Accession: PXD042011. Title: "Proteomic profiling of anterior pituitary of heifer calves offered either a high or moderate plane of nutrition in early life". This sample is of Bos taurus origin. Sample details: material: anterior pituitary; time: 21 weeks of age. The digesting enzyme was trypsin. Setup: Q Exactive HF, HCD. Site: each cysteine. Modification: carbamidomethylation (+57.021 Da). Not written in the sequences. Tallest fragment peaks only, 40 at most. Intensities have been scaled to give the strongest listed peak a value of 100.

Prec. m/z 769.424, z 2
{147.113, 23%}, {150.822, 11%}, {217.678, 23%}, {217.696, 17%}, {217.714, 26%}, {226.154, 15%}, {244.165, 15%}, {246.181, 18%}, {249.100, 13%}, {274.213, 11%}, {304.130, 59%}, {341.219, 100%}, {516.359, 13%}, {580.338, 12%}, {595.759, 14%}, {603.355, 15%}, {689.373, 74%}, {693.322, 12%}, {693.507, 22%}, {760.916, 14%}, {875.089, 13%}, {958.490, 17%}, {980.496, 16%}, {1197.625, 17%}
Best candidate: KPMSLASGSVPAAPPK (prob. 90%)
Theoretical neutral mass: 1536.8334 Da; Intensity explained: 37%; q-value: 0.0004; Organism: Bos taurus; Observed mass: 1536.833 Da
Annotated peaks: y1 = 147.113; b2 = 226.154; y2 = 244.165; y3 = 341.219; y6 = 580.338; prec-NH3^2 = 760.916; b10 = 958.490; b13 = 1197.625